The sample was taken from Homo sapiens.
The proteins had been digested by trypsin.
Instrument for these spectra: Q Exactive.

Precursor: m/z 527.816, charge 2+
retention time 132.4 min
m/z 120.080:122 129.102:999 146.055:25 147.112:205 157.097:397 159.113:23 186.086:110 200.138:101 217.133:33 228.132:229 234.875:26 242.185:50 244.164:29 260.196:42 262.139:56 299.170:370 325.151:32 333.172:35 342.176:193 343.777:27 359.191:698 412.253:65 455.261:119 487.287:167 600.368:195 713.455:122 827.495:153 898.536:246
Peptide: (carb)-IANLLKPDK
Posterior probability: 0.90
Modifications: carbamylation on the N-terminus
Elemental formula: C47H83N13O14
Theoretical neutral mass: 1053.6182 Da
Bond coverage: 8 of 8
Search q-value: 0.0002
From protein: Retinol-binding protein 1 (RBP1, P09455)
Taxon: Homo sapiens
Precursor neutral mass: 1053.617 Da
Order not fixed by the main ion series: none
Assignments: 129.102 (a1) | 359.191 (y3) | 157.097 (b1) | 299.170 (int ANL) | 898.536 (y8) | 228.132 (b2) | 147.112 (y1) | 600.368 (y5) | 342.176 (b3) | 487.287 (y4) | 827.495 (y7) | 713.455 (y6) | 455.261 (b4) | 186.086 (int AN) | 200.138 (a2) | 412.253 (int ANLL) | 262.139 (y2) | 242.185 (int LK) | 325.151 (b3-NH3)